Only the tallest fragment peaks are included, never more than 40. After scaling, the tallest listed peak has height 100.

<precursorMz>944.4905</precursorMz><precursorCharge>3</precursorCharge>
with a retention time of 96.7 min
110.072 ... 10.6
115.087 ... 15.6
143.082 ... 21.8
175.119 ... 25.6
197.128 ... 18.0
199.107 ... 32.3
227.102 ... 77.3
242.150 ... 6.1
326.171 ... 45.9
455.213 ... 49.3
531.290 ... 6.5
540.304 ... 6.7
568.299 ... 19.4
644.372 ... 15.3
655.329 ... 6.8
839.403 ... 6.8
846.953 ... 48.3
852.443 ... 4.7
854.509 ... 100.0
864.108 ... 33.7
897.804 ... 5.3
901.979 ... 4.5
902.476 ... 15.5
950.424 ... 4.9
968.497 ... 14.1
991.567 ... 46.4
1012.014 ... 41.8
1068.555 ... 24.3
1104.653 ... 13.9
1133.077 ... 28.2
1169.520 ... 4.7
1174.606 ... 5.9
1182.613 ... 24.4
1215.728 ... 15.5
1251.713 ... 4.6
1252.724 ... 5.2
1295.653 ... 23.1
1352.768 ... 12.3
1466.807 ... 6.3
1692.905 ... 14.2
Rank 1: AAVPEVELSDQPENTFLHPIIQIDR
ID confidence: 99%
Mods: none
Molecular formula: C126H199N33O41
Calculated mass: 2830.4501 Da
Precursor error: -0.2 ppm
Share of listed intensity explained: 94%
Backbone bonds with an ion: 17 of 24
Species: Homo sapiens
Peak identities: y1 at 175.119, y4 at 531.290, y5 at 644.372, y7 at 854.509, y8 at 991.567, y9 at 1104.653, y10 at 1251.713, y11 at 1352.768, y12 at 1466.807, y14 at 1692.905, y14²⁺ at 846.953, y16²⁺ at 968.497, y17²⁺ at 1012.014, y18²⁺ at 1068.555, y19²⁺ at 1133.077, y20²⁺ at 1182.613, y22²⁺ at 1295.653, y22³⁺ at 864.108, b2 at 143.082, b3 at 242.150, y15-H2O²⁺ at 901.979, y15-NH3²⁺ at 902.476, a2 at 115.087, int VP at 197.128, int PE-CO at 199.107, int PE at 227.102, int VPE at 326.171, int PEVE at 455.213, int PEVEL at 568.299, int PEVELS at 655.329, Imm-H at 110.072, y10 iso1 at 1252.724

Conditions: Biological source: Homo sapiens. Fragmentation used: HCD.